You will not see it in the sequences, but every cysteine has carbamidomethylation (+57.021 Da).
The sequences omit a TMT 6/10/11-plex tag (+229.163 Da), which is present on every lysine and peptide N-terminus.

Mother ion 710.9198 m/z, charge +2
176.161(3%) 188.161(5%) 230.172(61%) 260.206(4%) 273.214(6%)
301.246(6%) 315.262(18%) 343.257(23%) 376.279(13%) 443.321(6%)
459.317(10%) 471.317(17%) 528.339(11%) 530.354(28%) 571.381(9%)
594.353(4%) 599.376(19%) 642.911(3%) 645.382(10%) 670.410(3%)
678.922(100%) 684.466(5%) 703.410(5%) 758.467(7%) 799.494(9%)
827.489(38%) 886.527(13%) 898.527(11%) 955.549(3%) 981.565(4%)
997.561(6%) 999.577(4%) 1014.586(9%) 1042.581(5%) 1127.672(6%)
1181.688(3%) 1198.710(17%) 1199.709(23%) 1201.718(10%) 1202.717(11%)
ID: LQGALDAM[Oxidation]K
How sure: 99%
Not ruled out: none found
Calculated monoisotopic mass: 1419.8161 Da | Explained intensity: 77% | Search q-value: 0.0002 | From protein: Extracellular solute-binding protein family 3 (Dhaf_4550, B8FWQ3) | Residues: 247-255 | Protein's organism: Desulfitobacterium hafniense | Observed mass: 1419.825 Da | Order taken from the database: L5-D6
Annotated peaks: 376.279 [y1], 594.353 [y3], 343.257 [b1], 471.317 [b2], 528.339 [b3], 599.376 [b4], 827.489 [b6], 898.527 [b7], 459.317 [y2-CH4SO], 530.354 [y3-CH4SO], 645.382 [y4-CH4SO], 758.467 [y5-CH4SO], 886.527 [y7-CH4SO], 1014.586 [y8-CH4SO], 981.565 [b8-CH4SO], 315.262 [a1], 443.321 [a2], 571.381 [a4], 799.494 [a6], 678.922 [precursor-CH4SO(2+)], 230.172 [tag ion]

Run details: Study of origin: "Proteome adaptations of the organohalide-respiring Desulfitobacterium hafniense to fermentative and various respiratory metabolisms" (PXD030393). Source species: Desulfitobacterium hafniense DCB-2. Sample details: strain: DCB-2; material: cells; extract: OFF-Gel peptide fraction; fraction: 07. The protein sample was treated with trypsin for digestion. Fragment spectra were generated by HCD and measured on Orbitrap Fusion Lumos.